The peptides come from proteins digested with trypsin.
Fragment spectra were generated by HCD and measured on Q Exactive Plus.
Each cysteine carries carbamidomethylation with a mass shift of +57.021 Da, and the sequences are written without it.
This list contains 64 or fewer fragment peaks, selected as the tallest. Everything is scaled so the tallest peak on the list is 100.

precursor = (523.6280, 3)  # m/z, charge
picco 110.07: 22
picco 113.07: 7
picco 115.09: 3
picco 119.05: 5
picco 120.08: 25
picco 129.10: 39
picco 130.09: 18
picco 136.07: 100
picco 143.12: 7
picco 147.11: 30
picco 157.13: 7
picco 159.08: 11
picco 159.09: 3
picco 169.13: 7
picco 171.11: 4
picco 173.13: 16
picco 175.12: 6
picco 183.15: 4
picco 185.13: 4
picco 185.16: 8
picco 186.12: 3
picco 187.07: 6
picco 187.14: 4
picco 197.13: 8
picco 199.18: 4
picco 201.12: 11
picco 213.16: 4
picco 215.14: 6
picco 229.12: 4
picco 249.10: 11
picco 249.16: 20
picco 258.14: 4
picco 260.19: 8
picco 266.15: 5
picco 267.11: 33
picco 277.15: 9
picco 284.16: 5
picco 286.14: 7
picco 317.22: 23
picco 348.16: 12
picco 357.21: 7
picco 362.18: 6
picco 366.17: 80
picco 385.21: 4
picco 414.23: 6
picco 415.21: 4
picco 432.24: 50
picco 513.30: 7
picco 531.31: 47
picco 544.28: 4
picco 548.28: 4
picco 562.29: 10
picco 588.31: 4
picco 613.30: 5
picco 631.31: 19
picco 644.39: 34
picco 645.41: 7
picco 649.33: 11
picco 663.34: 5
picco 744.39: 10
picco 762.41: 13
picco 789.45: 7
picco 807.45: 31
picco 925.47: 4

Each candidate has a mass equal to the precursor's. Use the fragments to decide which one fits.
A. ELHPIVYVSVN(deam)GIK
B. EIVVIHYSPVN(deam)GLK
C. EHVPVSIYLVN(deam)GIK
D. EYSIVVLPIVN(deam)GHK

Option C: EHVPVSIYLVN(deam)GIK.

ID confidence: 0.99
Ion assignments: 110.07 (immonium H) | 129.10 (y1-H2O+) | 130.09 (y1-NH3+) | 136.07 (immonium Y) | 143.12 (internal GI-CO) | 147.11 (y1+) | 169.13 (internal VP-CO) | 171.11 (internal GI) | 173.13 (internal SI-CO) | 185.16 (internal LV-CO) | 197.13 (internal VP) | 201.12 (internal SI) | 213.16 (internal LV) | 249.10 (b2-H2O+) | 249.16 (internal IY-CO) | 260.19 (y2+) | 266.15 (internal PVS-H2O) | 267.11 (b2+) | 277.15 (internal IY) | 284.16 (internal PVS) | 286.14 (internal N(deam)GI) | 317.22 (y3+) | 348.16 (b3-H2O+) | 366.17 (b3+) | 385.21 (internal LVN(deam)G) | 414.23 (y4-H2O+) | 415.21 (y4-NH3+) | 432.24 (y4+) | 531.31 (y5+) | 544.28 (b5-H2O+) | 562.29 (b5+) | 631.31 (b6-H2O+) | 644.39 (y6+) | 649.33 (b6+) | 744.39 (b7-H2O+) | 762.41 (b7+) | 807.45 (y7+) | 925.47 (b8+)